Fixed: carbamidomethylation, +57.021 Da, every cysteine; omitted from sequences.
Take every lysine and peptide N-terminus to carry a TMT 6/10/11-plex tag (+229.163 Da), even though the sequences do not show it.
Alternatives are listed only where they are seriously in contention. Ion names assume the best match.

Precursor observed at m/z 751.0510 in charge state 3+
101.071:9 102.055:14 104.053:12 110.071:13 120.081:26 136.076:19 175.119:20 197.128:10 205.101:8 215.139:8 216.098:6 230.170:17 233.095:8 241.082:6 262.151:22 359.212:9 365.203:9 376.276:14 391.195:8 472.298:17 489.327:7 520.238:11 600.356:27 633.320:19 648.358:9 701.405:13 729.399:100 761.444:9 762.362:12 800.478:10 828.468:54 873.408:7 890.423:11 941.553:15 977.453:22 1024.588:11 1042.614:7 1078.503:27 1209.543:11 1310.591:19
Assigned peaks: 175.119 -> y(1) +R | 262.151 -> y(2) +S | 391.195 -> y(3) +E | 520.238 -> y(4) +E | 633.320 -> y(5) +L | 762.362 -> y(6) +E | 890.423 -> y(7) +Q | 977.453 -> y(8) +S | 1078.503 -> y(9) +T | 1209.543 -> y(10) +M | 1310.591 -> y(11) +T | 359.212 -> b(1) +E | 472.298 -> b(2) +L | 600.356 -> b(3) +Q | 729.399 -> b(4) +E | 828.468 -> b(5) +V | 941.553 -> b(6) +I | 1024.588 -> b(7)-H2O | 701.405 -> a(4) | 800.478 -> a(5) | 197.128 -> int IT-H2O | 205.101 -> int TM-CO | 215.139 -> int IT | 216.098 -> int SQ | 233.095 -> int TM | 101.071 -> imm Q | 102.055 -> imm E | 104.053 -> imm M | 230.170 -> whole tag
Ranking: {"ELQEVITMTSQELEESR": "very strong"}
Calculated mass: 2250.1252 Da | Precursor mass error: +2.6 ppm | Protein's organism: Rattus norvegicus | Measured neutral mass: 2250.131 Da | Order not shown by the fragments: none

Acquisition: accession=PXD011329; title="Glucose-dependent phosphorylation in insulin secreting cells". Species of origin: Rattus norvegicus. Recorded for this sample: strain: INS-1E; material: cell lysate; medium: Krebs-Ringer bicarbonate HEPES buffer; extract: TiO2 phosphopeptide-enriched; multiplexed conditions: high glucose 16.7 mM and low glucose 2.5 mM at 5, 30 and 60 min. Peptides were generated by digestion with trypsin. The mass spectrometer used for acquisition was LTQ Orbitrap Elite.